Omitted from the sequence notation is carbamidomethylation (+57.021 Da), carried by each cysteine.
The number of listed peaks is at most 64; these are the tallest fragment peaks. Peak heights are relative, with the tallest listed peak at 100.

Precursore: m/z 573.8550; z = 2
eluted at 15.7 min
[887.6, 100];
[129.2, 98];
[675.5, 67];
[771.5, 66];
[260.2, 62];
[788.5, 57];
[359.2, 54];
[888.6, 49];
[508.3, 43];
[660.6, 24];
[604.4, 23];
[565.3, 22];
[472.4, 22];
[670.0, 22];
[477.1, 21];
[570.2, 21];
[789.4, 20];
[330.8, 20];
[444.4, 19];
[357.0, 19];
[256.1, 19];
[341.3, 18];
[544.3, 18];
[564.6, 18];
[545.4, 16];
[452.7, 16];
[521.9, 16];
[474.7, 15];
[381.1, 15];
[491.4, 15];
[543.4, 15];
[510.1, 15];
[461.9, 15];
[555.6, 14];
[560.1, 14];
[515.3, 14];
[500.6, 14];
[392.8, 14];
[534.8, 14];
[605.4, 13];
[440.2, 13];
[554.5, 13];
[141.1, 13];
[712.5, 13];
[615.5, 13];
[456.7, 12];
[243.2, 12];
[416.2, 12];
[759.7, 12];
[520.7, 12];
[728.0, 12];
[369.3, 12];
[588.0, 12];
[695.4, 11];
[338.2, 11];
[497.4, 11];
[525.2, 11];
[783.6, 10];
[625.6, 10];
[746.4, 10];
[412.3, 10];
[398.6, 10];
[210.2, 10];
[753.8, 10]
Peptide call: MKVIASTLRK (99%)
Explained intensity: 46%
Backbone bonds with an ion: 6 of 9
Protein match: Elongation factor P (efp, B7KT38)
Protein positions: 1-10
Taxon: Methylorubrum extorquens
Observed mass: 1145.695 Da
Peak labels: 416.2 [y(3)]; 604.4 [y(5)]; 675.5 [y(6)]; 338.2 [y(6) 2+]; 788.5 [y(7)]; 887.6 [y(8)]; 508.3 [y(9) 2+]; 260.2 [b(2)]; 359.2 [b(3)]; 472.4 [b(4)]; 543.4 [b(5)]; 771.5 [y(7)-NH3]; 243.2 [b(2)-NH3]; 341.3 [b(3)-H2O]; 444.4 [y(8) 2+ or a(4)]; 789.4 [y(7) iso1]; 888.6 [y(8) iso1]

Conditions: Sample organism: Methylorubrum extorquens PA1. Enzyme used for proteolysis: trypsin. Spectra from Orbitrap Fusion, fragmentation method HCD. MS2 resolution: low (0.5 m/z tolerance).